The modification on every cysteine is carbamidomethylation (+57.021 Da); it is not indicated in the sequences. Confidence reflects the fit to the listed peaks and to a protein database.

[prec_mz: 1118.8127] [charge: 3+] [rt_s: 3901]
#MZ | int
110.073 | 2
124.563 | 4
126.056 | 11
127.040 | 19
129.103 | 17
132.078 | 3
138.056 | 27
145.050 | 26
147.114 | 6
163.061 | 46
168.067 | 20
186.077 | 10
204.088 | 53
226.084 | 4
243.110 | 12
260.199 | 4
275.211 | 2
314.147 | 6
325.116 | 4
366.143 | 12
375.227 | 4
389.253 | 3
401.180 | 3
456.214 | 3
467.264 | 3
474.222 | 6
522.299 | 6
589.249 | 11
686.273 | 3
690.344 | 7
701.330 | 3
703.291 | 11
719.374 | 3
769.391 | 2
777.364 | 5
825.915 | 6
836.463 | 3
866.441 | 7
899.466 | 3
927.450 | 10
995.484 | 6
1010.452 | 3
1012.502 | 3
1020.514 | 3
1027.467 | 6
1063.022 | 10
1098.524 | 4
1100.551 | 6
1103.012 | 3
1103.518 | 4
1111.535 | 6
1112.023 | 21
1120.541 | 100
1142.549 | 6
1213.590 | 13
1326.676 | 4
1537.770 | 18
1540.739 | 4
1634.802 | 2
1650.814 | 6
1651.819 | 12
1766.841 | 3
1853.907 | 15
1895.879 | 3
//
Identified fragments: 147.114 [y1], 260.199 [y2], 375.227 [y3], 522.299 [y4], 836.463 [y7], 243.110 [b2], 314.147 [b3], 401.180 [b4], 701.330 [b7], 129.103 [y1-18], 226.084 [b2-17], 138.056 [ox HexNAc fragment], 168.067 [ox HexNAc-2H2O], 186.077 [ox HexNAc-H2O], 204.088 [ox HexNAc], 366.143 [ox HexHexNAc], 825.915 [Y0(2+)], 927.450 [Y1(2+)], 1650.814 [Y0], 1853.907 [Y1]
Potential peptides:
1. NQASSNVNNTVFDIK with an N-glycan of about 1703 Da, composition not settled, taking the precursor as the M+1 isotope peak: very likely
Precursor neutral mass: 3353.416 Da

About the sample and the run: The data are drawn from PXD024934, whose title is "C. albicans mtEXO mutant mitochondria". Taxonomy: Candida albicans. Experimental condition: material: isolated mitochondria; extract: FASP trypsin digest. Digestion of the proteins employed trypsin. Instrument and fragmentation method: LTQ Orbitrap Elite, HCD.